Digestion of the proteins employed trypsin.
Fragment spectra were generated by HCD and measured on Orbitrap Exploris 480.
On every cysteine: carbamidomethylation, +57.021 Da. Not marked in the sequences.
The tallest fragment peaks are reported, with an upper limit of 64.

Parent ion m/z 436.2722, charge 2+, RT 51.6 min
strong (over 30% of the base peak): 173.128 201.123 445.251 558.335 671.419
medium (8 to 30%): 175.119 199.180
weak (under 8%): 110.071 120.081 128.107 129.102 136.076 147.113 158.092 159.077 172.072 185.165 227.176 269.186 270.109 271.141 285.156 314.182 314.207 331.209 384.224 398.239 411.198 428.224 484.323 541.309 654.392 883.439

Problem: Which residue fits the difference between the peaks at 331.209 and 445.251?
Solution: Gap of 114.042 observed, consistent with residue mass 114.043 for asparagine (N).

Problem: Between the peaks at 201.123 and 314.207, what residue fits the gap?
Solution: The observed gap, 113.084, agrees with the residue mass of leucine or isoleucine (L/I), 113.084.

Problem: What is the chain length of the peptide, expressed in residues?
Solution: Residue count: 8.

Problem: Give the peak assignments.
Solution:
175.119 → y1
331.209 → y3
445.251 → y4
558.335 → y5
671.419 → y6
201.123 → b2
314.207 → b3
158.092 → y1-NH3
314.182 → y3-NH3
428.224 → y4-NH3
541.309 → y5-NH3
654.392 → y6-NH3
173.128 → a2
172.072 → int(NG)
199.180 → int(II-CO)
227.176 → int(II)
271.141 → int(NGV)
285.156 → int(ING)
384.224 → int(INGV)
398.239 → int(IING)

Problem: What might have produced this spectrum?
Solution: SIIINGVR
Estimated confidence: near certain

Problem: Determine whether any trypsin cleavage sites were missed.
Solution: None.

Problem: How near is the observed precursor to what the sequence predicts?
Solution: The theoretical m/z is 436.2716, which gives an error of +1.3 ppm.

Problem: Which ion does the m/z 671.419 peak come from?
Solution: For m/z 671.419, the assignment is y6: the last 6 residues (IINGVR), charge 1+.

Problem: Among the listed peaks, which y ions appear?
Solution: y1, y3, y4, y5 and y6.